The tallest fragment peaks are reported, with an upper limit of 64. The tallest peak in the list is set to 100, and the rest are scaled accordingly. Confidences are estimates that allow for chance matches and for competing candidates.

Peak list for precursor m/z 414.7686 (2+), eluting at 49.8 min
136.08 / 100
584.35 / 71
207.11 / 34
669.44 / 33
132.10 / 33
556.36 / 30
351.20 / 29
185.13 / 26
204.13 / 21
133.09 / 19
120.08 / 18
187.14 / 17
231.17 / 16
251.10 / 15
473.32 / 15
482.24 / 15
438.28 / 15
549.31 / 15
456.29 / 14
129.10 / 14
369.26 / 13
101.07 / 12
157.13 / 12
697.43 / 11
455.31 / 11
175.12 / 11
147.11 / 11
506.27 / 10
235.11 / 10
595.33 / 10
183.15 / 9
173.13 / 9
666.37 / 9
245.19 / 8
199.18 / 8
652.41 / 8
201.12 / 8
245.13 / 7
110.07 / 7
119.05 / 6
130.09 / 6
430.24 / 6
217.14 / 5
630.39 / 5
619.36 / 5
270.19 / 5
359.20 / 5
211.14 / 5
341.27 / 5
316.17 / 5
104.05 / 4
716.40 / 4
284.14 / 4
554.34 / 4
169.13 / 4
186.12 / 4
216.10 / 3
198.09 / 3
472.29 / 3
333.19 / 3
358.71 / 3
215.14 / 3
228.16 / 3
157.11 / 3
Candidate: RIVSQLI (prob. 45%); or RIVSQLL (prob. 45%)
The I/L forms fit the peaks equally well.
Peaks accounted for, taking the likeliest candidate:
ion	m/z
b5	584.35
a6	669.44
y1	132.10
a5	556.36
b4-H2O	438.28
b4	456.29
b3	369.26
imm(Q)	101.07
b6	697.43
y2	245.19
b2	270.19
a3	341.27

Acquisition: Organism(s): Drosophila melanogaster. Proteolysis was carried out with trypsin. Instrument used: Q Exactive. Fragmentation used: HCD.